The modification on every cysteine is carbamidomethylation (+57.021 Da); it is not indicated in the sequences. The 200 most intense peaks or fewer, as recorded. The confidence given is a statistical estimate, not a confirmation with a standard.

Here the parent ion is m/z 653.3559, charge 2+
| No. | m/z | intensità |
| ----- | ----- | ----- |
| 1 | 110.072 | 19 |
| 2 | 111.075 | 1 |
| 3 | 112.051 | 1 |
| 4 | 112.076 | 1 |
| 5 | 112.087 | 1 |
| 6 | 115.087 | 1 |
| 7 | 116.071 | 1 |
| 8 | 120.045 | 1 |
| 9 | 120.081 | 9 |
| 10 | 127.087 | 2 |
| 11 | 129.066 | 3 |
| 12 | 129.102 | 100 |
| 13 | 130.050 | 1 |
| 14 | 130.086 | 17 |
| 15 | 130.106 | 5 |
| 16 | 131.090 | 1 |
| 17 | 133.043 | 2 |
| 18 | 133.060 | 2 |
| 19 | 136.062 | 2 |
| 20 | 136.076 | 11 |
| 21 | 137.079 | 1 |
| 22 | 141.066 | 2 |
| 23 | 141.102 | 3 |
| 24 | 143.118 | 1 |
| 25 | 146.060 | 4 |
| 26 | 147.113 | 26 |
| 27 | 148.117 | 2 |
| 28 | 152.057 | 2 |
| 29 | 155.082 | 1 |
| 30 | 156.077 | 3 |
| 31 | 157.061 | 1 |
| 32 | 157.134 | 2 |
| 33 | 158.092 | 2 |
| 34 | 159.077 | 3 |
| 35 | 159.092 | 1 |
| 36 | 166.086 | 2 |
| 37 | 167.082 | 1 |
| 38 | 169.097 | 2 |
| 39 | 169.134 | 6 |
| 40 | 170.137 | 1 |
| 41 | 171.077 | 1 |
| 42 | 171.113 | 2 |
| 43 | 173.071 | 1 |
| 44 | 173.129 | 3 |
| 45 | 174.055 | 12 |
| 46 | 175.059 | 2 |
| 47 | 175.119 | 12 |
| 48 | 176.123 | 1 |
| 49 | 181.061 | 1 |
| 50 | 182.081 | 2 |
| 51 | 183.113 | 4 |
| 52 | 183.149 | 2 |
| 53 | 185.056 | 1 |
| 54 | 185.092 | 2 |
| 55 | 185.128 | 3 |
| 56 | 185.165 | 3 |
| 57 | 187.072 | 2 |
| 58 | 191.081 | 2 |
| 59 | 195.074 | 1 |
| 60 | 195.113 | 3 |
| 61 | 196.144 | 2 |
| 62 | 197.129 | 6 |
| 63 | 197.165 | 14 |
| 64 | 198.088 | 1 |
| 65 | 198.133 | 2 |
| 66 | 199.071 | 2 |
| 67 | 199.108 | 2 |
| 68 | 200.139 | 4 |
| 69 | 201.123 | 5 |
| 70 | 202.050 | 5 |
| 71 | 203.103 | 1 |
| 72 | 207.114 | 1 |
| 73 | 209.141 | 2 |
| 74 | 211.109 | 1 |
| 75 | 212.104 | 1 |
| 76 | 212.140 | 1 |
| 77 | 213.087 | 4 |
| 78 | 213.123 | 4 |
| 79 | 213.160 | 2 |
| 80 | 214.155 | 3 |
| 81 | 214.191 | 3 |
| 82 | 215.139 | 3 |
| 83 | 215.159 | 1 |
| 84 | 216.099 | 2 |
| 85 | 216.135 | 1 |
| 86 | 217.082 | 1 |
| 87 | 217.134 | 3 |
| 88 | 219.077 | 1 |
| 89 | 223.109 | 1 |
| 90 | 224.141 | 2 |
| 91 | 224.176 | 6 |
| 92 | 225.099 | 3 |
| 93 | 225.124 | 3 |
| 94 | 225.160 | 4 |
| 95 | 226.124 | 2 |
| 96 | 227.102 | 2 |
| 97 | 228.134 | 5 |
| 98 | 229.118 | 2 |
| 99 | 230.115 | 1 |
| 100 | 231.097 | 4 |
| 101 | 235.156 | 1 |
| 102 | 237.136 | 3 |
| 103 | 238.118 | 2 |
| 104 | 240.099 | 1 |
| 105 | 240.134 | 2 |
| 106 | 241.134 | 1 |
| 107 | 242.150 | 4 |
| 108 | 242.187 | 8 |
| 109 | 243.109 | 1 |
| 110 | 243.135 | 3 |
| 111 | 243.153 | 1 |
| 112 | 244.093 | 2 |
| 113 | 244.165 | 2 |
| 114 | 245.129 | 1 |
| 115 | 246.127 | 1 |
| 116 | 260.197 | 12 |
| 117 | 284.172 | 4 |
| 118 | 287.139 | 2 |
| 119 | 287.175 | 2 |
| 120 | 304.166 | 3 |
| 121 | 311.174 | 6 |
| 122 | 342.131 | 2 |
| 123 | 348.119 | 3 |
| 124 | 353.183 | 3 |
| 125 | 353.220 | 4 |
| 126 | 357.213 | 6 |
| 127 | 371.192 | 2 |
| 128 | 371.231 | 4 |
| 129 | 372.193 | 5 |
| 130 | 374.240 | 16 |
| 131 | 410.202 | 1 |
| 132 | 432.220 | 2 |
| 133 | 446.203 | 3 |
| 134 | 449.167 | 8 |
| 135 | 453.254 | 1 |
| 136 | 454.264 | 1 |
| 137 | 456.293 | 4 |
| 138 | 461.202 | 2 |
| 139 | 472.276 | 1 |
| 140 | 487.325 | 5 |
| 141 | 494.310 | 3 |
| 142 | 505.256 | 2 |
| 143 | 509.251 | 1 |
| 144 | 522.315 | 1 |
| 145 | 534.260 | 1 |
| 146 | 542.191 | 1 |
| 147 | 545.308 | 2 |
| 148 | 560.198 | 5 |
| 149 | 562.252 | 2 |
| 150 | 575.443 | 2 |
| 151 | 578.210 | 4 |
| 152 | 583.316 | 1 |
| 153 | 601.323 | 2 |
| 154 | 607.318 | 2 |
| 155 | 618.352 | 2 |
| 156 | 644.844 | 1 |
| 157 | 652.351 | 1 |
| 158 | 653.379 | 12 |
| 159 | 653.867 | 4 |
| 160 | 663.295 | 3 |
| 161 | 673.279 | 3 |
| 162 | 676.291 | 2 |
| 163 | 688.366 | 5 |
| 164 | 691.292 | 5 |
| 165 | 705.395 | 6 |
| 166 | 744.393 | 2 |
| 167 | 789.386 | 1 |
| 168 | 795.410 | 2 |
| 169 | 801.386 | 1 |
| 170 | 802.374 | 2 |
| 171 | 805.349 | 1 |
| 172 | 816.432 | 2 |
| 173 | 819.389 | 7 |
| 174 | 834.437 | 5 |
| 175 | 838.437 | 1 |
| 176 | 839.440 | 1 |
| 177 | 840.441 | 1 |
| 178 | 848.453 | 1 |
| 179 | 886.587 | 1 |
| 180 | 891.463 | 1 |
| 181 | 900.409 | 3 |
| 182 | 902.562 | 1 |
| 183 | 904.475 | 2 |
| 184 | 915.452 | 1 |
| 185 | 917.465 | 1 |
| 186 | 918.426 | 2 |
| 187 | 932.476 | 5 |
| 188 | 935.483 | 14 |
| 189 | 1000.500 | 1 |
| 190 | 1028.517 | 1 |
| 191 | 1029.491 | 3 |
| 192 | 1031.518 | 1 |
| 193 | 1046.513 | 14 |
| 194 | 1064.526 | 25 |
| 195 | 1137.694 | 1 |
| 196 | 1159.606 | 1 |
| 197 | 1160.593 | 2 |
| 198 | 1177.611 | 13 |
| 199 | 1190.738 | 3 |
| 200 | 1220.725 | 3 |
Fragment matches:
129.102 y1-H2O
147.113 y1
1064.526 y8
130.086 y1-NH3
374.240 y3
1046.513 b8
935.483 y7
1177.611 y9
260.197 y2
449.167 TEW(+31.99) internal
242.187 b2
819.389 b6
224.176 b2-H2O
357.213 y3-NH3
705.395 y5
688.366 y5-NH3
932.476 b7
487.325 y4
130.106 y1-H2O+i
834.437 y6
225.160 b2-NH3
353.220 b3-H2O
578.210 ETEW(+31.99) internal
371.231 b3
1029.491 b8-NH3
214.191 a2
446.203 W(+31.99)IN internal
601.323 b5
904.475 a7
562.252 TEW(+31.99)I internal
1160.593 y9-NH3
816.432 y6-H2O
148.117 y1+i
461.202 EW(+31.99)I internal
1159.606 b9
644.844 parent-NH3(2+)
454.264 b4-H2O
801.386 b6-H2O
159.092 imm W
410.202 b6(2+)
472.276 b4
131.090 y1-NH3+i
915.452 b7-NH3
917.465 y7-H2O
Match: KLETEW(+31.99)INLK
Assignment confidence: 90%
Mods: dioxidation on W6
Backbone bonds with an ion: 9 of 9
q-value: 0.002
Protein match: Calcyclin-binding protein (LOC118271747, A0A2H1X061)
Location: 38-47
Taxon: Spodoptera frugiperda
Order not shown by the fragments: none

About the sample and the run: Species listed for the study: Spodoptera frugiperda and Trichoplusia ni. Conditions of this sample: strain: Sf21; material: cells; extract: tryptic peptides, high pH reversed-phase prefractionated; method: MaxQuant Andromeda peak list, HCD FTMS. Digestion protease: trypsin. Note that fragments of known charge are reported as if singly charged.